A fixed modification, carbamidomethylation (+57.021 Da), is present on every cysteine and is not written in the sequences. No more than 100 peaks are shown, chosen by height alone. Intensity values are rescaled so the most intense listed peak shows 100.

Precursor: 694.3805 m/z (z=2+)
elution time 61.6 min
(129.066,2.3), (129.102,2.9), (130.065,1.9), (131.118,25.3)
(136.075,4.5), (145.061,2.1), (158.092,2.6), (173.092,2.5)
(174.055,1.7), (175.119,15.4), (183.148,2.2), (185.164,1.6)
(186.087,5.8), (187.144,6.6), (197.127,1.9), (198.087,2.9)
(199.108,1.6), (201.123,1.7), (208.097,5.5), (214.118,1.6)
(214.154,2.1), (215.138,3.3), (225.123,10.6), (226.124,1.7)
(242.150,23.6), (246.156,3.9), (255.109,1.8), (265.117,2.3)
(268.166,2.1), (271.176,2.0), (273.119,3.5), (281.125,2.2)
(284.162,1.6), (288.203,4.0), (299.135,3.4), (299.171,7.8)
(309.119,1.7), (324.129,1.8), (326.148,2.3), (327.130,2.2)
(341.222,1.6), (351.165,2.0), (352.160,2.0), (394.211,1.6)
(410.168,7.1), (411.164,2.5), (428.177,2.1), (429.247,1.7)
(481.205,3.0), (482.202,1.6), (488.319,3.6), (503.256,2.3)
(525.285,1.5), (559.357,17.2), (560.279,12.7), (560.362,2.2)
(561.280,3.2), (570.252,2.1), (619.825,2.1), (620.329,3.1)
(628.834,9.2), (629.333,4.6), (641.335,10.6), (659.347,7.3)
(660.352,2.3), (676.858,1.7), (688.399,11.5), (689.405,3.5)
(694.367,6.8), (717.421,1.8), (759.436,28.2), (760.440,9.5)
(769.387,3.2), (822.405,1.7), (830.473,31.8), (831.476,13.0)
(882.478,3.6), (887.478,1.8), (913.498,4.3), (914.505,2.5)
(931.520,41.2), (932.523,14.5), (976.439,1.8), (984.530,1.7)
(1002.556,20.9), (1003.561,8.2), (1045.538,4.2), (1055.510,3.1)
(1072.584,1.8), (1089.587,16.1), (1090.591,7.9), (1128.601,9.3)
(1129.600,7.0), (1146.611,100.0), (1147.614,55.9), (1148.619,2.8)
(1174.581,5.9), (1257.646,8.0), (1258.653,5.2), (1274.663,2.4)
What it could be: {"LQGSATAAEASLLR": "very high, 99%"}
Calculated mass: 1386.7467 Da; Explained intensity: 72%; Bond coverage: 12 of 13; Source protein: Lck-interacting transmembrane adapter 1 (LIME1, Q9H400); Residues: 51-64; Organism: Homo sapiens; Precursor neutral mass: 1386.746 Da
Labelled peaks: 145.061 int. GS; 158.092 y1-NH3+; 173.092 int. AT; 175.119 y1+; 186.087 int. QG; 201.123 int. SL; 214.154 a2+; 225.123 b2-NH3+; 226.124 b2-NH3+ M+1; 242.150 b2+; 255.109 int. QGS-H2O; 271.176 a3+; 273.119 int. QGS; 288.203 y2+; 299.171 b3+; 488.319 y4+; 559.357 y5+; 560.362 y5+ M+1; 628.834 y13-H2O++; 629.333 y13-H2O++ M+1; 688.399 y6+; 689.405 y6+ M+1; 759.436 y7+; 760.440 y7+ M+1; 830.473 y8+; 831.476 y8+ M+1; 931.520 y9+; 932.523 y9+ M+1; 1002.556 y10+; 1003.561 y10+ M+1; 1089.587 y11+; 1090.591 y11+ M+1; 1128.601 y12-H2O+; 1129.600 y12-H2O+ M+1; 1146.611 y12+; 1147.614 y12+ M+1; 1148.619 y12+ M+2; 1257.646 y13-NH3+; 1258.653 y13-NH3+ M+1; 1274.663 y13+

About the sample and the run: Sample from Homo sapiens. Conditions of this sample: strain: OSU-CLL; material: cells; treatment: alkyne-tagged analog 19; time: 2 h; extract: click-chemistry biotin azide streptavidin pull-down, tryptic digest. The proteins were cleaved with trypsin. Fragmentation: HCD; instrument: Orbitrap Fusion Lumos.